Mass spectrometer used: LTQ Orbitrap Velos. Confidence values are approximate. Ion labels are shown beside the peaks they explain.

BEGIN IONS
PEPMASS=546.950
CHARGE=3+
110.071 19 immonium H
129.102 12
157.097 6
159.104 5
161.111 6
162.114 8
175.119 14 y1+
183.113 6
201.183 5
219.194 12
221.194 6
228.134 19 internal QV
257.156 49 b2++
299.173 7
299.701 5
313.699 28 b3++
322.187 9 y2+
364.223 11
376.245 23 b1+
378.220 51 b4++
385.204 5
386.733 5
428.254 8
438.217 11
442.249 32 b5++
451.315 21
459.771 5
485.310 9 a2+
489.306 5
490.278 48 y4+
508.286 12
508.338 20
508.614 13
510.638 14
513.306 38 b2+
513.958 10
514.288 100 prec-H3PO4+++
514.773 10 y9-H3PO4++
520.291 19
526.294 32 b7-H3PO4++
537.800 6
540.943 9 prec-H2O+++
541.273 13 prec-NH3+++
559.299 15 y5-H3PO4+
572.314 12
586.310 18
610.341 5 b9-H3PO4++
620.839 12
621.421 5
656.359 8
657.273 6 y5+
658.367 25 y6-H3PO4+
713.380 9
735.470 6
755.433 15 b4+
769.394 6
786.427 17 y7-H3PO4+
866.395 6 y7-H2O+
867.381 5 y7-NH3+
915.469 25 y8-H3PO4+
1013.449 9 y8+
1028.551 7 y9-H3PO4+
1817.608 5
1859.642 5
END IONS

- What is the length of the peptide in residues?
  Residues: 11.

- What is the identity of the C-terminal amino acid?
  Arginine (R).

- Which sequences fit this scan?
  - (itraq8)-AHLEQVS(ph)PAFR (prob. 0.99)

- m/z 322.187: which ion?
  The peak at m/z 322.187 is the ion y2+, which here means the last 2 residues (FR), charge 1+.

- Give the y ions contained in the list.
  y1, y2, y4, y5 and y8.

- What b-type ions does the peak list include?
  b1, b2, b3, b4 and b5.